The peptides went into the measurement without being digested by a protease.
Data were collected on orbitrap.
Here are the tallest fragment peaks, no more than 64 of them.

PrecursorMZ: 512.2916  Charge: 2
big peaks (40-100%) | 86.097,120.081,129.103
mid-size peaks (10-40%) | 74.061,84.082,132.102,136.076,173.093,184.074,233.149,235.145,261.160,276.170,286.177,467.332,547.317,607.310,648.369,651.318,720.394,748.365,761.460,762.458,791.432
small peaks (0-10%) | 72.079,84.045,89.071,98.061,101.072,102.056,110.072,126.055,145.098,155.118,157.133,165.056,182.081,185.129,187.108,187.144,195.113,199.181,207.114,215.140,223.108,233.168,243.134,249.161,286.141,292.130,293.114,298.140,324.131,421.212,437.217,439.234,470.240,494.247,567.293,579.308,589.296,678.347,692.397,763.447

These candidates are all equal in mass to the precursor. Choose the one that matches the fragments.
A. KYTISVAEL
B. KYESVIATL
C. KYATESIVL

B, KYESVIATL. Matches among the b and y ions: 3 for A, 6 for B and 1 for C.

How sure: confident, 99%
Peak annotations: 72.079: imm V, 74.061: imm T, 84.045: imm E-H2O, 84.082: imm K-NH3, 86.097: imm L/I, 102.056: imm E, 132.102: y1, 136.076: imm Y, 215.140: y2-H2O, 233.149: y2, 286.177: y3-H2O, 421.212: b3, 589.296: b5-H2O, 607.310: b5, 692.397: a6, 720.394: b6, 791.432: b7